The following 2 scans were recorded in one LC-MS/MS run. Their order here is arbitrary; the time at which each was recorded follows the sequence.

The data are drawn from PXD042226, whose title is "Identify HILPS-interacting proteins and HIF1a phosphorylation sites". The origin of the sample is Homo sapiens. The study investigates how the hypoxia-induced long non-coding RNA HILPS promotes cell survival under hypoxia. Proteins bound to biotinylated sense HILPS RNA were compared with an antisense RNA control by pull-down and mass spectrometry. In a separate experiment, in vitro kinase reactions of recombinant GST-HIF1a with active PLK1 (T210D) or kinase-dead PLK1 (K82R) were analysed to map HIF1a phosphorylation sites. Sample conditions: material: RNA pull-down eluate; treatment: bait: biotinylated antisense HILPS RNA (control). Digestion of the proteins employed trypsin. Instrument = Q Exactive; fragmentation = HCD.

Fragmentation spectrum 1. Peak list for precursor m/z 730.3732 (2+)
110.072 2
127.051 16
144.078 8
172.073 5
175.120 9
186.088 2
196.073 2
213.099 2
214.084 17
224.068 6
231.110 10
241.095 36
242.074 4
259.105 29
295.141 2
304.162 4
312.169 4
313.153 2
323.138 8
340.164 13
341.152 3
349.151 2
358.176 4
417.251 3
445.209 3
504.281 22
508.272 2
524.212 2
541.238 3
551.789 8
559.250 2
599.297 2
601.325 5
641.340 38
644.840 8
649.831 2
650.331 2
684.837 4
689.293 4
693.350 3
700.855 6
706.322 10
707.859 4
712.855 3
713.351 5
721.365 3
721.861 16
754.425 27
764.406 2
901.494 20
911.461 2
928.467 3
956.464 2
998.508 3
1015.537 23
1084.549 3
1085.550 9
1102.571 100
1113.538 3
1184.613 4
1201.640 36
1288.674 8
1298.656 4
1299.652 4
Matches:
* [Carbamidomethyl]-NSVSNFLHSLER: 85%
Peak assignments: 110.072: imm(H), 144.078: a1, 172.073: b1, 175.120: y1, 231.110: a2, 241.095: b2-H2O, 259.105: b2, 304.162: y2, 340.164: b3-H2O, 341.152: b3-NH3, 349.151: internal SNF, 358.176: b3, 417.251: y3, 445.209: b4, 504.281: y4, 508.272: y8(2+), 541.238: b5-H2O, 551.789: y9(2+), 559.250: b5, 601.325: y10(2+), 641.340: y5, 644.840: y11(2+), 689.293: b6-NH3, 706.322: b6, 721.365: prec-H2O(2+), 721.861: prec-NH3(2+), 754.425: y6, 901.494: y7, 928.467: a8, 956.464: b8, 998.508: y8-NH3, 1015.537: y8, 1085.550: y9-NH3, 1102.571: y9, 1184.613: y10-NH3, 1201.640: y10, 1288.674: y11
Retention time: 90.8 min

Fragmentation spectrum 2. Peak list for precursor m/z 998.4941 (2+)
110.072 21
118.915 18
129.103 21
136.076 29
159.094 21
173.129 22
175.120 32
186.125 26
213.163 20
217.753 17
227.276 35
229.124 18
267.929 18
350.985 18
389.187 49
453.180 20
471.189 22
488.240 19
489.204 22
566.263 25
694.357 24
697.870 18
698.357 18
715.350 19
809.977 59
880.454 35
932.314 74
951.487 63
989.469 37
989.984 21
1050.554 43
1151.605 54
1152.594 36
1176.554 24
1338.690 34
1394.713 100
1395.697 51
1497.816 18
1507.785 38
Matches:
* DGSGTALGWTVAWKNNYR: 99%
Peak assignments: 136.076: imm(Y), 159.094: imm(W), 175.120: y1, 471.189: b6-H2O, 489.204: b6, 566.263: y4, 694.357: y5, 697.870: y11(2+), 880.454: y6, 951.487: y7, 989.469: prec-H2O(2+), 989.984: prec-NH3(2+), 1050.554: y8, 1151.605: y9, 1394.713: y11, 1507.785: y12
Retention time: 87.8 min